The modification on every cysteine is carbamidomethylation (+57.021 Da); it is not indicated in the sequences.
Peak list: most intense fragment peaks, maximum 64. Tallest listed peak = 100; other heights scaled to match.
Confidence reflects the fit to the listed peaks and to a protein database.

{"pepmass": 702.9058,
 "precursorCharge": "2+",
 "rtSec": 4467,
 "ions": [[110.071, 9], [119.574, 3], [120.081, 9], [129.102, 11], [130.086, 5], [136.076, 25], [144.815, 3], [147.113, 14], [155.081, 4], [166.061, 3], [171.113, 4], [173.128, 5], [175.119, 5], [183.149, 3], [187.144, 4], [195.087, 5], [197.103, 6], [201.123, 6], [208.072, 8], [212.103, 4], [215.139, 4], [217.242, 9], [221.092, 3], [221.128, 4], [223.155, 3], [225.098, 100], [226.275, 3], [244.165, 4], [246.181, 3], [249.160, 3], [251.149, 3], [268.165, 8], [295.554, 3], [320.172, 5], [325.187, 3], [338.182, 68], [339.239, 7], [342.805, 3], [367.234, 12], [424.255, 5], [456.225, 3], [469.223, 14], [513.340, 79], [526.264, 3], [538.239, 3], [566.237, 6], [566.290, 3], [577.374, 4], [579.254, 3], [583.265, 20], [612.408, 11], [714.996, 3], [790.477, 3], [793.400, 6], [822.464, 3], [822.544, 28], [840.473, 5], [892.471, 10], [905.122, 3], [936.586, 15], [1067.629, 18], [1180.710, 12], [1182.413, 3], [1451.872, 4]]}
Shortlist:
- SHLMNPIVPGLVK [99%]
Modifications: none; Elemental formula: C64H109N17O16S; Intensity explained: 75%; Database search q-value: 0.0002; Species: Phaffia rhodozyma; Observed mass: 1403.797 Da; Stretches of unproven order: S1-H2, P6-I7, P9-L11
Matched peaks: b2 = 225.098, y5 = 513.340, b3 = 338.182, y8 = 822.544, b5 = 583.265, y10 = 1067.629, y9 = 936.586, b4 = 469.223, y1 = 147.113, y11 = 1180.710, int(IVPG) = 367.234, y6 = 612.408, y1-H2O = 129.102, b8 = 892.471, Imm-H = 110.071, int(PGL) = 268.165, b7 = 793.400, b5-NH3 = 566.237, a2 = 197.103, int(NPIV) = 424.255, b3-H2O = 320.172, y1-NH3 = 130.086, int(PG) = 155.081, int(GL) = 171.113, int(NP) = 212.103, int(PIVPGL) = 577.374, int(NPI) = 325.187, y2 = 246.181, int(HL-CO) = 223.155, int(LMNP) = 456.225, int(HL) = 251.149

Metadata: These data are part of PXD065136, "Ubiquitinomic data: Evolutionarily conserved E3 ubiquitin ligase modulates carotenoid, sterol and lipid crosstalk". The specimen is from Phaffia rhodozyma. Sample details: strain: CBS 6938; genotype: wild type; material: cells; time: 12 h culture; extract: K-ε-GG ubiquitin remnant peptide enrichment. Enzymatic digestion was performed using trypsin. Fragmentation was carried out by HCD, with Q Exactive HF-X as the instrument.